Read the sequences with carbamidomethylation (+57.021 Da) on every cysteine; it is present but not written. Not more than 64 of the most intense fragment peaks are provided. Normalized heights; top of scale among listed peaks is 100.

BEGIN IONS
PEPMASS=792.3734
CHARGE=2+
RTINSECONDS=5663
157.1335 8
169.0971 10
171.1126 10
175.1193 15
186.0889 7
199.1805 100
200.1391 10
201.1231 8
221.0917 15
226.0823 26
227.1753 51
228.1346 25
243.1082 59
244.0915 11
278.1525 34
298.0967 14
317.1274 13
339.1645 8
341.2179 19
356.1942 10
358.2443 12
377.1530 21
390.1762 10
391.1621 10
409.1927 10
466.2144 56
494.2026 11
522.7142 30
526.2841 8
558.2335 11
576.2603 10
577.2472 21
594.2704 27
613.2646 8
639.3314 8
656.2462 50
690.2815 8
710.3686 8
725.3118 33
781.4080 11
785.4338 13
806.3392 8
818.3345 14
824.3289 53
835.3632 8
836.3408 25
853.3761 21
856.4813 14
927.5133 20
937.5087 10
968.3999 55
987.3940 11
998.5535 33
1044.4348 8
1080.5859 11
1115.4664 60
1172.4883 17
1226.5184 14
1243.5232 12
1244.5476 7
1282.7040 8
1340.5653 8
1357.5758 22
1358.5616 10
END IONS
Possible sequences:
* LLNQFDQMQGMMK (prob. 99%)
Mods: none
Formula: C67H110N18O20S3
Share of listed intensity explained: 56%
Protein's organism: Cupriavidus metallidurans
Observed mass: 1582.732 Da
Residues the ladder does not order: M12-K13
Marked peaks:
- 199.18: a2
- 1115.47: y9
- 243.11: NQ internal
- 466.21: y4
- 968.40: y8
- 227.18: b2
- 278.15: y2
- 725.31: y6
- 594.27: y5
- 228.13: LN internal
- 836.34: y7-NH3
- 1357.58: y11
- 853.38: y7
- 577.25: y5-NH3
- 341.22: b3
- 317.13: MQG internal
- 1243.52: y10
- 558.23: y9++
- 244.09: DQ internal
- 409.19: y3
- 200.14: LN-CO internal
- 391.16: QFD internal
- 356.19: LNQ internal
- 390.18: NQF internal
- 613.26: y10-H2O++
- 186.09: QG internal

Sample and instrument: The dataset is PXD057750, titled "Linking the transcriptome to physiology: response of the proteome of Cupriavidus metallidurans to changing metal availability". Species sampled: Cupriavidus metallidurans CH34. The sample: medium: Tris-buffered mineral salt medium with sodium gluconate. Digest: trypsin. Spectra from Orbitrap Exploris 480, fragmentation method HCD.